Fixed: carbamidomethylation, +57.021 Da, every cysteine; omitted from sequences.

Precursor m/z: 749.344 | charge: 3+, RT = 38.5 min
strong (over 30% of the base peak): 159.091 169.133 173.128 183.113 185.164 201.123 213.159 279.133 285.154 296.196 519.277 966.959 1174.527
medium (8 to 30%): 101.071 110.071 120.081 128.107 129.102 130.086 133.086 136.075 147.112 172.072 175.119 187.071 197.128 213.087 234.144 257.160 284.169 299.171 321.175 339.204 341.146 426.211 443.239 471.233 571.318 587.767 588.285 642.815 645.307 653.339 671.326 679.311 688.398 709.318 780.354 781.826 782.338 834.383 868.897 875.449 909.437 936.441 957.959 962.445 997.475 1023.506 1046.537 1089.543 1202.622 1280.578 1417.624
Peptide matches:
- IVLDGWGESDPDQYNCIHK [90%]
Modified residues: only the fixed ones
Share of listed intensity explained: 30%
Cleavages seen: 8 of 18
Precursor neutral mass: 2245.010 Da
Peptide ends: one end was not made by the enzyme
Interpreted peaks: 147.11 y(1) | 284.17 y(2) | 671.33 y(5) | 834.38 y(6) | 962.45 y(7) | 1174.53 y(9) | 587.77 y(9)^2+ | 781.83 y(13)^2+ | 213.16 b(2) | 129.10 y(1)-H2O | 130.09 y(1)-NH3 | 185.16 a(2) | 341.15 int(PDQ) | 101.07 Imm-Q | 110.07 Imm-H | 136.08 Imm-Y | 159.09 Imm-W

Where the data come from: The sample was taken from Arabidopsis thaliana. The sample was digested using trypsin. MS2 spectra: HCD, acquired on LTQ.